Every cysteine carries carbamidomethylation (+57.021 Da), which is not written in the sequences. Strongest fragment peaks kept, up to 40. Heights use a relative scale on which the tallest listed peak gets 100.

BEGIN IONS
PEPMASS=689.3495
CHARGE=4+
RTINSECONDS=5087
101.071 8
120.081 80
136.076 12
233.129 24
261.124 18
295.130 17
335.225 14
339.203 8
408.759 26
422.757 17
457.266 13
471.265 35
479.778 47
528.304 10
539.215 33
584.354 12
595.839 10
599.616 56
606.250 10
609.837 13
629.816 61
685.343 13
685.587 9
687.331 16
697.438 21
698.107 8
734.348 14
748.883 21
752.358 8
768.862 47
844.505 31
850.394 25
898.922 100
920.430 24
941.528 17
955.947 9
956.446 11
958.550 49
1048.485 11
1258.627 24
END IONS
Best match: KRLGELFNPYYDPLQWKSSHFE
Reliability: firm
Modified residues: none
Monoisotopic mass: 2753.3602 Da
Precursor error: +3.2 ppm
Share of listed intensity explained: 90%
Cleavages seen: 13 of 21
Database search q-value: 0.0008
Protein: Secretogranin-1 (CHGB, P05060)
Observed mass: 2753.369 Da
Peak labels:
* 101.071 = immonium Q
* 120.081 = immonium F
* 136.076 = immonium Y
* 233.129 = internal-PY-CO
* 261.124 = internal-PY
* 295.130 = y2
* 339.203 = internal-PLQ
* 422.757 = b7++
* 471.265 = b8-NH3++
* 479.778 = b8++
* 528.304 = b9++
* 539.215 = internal-PYYD
* 584.354 = b5
* 599.616 = y14+++
* 606.250 = y5
* 609.837 = b10++
* 629.816 = y10++
* 687.331 = y11++
* 697.438 = b6
* 734.348 = y6
* 748.883 = b12++
* 768.862 = y12++
* 844.505 = b7
* 850.394 = y13++
* 898.922 = y14++
* 920.430 = y7
* 941.528 = b8-NH3
* 955.947 = y15++
* 956.446 = y15++ isotope
* 958.550 = b8
* 1048.485 = y8
* 1258.627 = y10

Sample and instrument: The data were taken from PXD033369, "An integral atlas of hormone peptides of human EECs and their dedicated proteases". The sample was obtained from Homo sapiens. The sample: genotype: wild type. The peptides went into the measurement without being digested by a protease. Acquired on Orbitrap Exploris 480.